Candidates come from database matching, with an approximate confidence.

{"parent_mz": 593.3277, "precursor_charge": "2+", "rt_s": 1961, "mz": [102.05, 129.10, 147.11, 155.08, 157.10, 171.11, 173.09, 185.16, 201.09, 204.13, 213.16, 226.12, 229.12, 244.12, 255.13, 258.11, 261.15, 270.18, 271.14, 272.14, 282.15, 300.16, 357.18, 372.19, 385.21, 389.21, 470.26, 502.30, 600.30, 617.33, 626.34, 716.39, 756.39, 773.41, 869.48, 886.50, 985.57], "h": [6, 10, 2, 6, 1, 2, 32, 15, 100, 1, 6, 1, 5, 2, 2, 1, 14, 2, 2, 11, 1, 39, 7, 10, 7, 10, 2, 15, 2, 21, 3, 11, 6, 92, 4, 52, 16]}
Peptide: AEVLGVDLQNK [0.99]
Elemental formula: C51H88N14O18
Calculated mass: 1184.6401 Da
Precursor mass error: +0.6 ppm
Measured neutral mass: 1184.641 Da
Order not shown by the fragments: A1-E2
Annotation:
147.11: y1
261.15: y2
389.21: y3
502.30: y4
617.33: y5
716.39: y6
773.41: y7
886.50: y8
985.57: y9
201.09: b2
300.16: b3
470.26: b5
129.10: y1-18
372.19: y3-17
600.30: y5-17
756.39: y7-17
869.48: y8-17
282.15: b3-18
173.09: a2
157.10: internal GV
171.11: internal LG
185.16: internal VL-28
213.16: internal VL
229.12: internal EV
270.18: internal VLG
357.18: internal DLQ
385.21: internal LGVD
102.05: imm E

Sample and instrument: The peptides come from proteins digested with trypsin.